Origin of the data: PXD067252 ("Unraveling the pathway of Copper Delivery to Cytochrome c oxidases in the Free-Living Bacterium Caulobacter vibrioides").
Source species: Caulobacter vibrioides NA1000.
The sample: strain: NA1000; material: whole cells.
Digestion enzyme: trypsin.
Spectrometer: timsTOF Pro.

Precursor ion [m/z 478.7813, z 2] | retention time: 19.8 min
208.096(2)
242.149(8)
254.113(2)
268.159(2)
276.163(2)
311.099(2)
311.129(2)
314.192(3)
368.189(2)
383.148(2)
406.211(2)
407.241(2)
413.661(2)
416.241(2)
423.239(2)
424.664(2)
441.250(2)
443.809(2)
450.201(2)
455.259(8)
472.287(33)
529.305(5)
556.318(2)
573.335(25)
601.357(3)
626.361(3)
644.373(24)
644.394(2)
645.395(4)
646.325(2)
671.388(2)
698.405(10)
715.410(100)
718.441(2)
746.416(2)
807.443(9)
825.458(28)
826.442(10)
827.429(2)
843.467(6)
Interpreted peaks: 715.410 = y7 | 472.287 = y4 | 825.458 = y8-H2O | 573.335 = y5 | 644.373 = y6 | 826.442 = y8-NH3 | 242.149 = b2 | 455.259 = y4-NH3 | 843.467 = y8 | 626.361 = y6-H2O | 276.163 = y2
Peptide: LQAATPVTR [firm]
PTMs: none
Mass error: +3.1 ppm
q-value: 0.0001
From protein: Aspartate racemase (CCNA_02113, A0A0H3C877)
Taxon: Caulobacter vibrioides
Measured neutral mass: 955.548 Da
Stretches of unproven order: P6-V7, T8-R9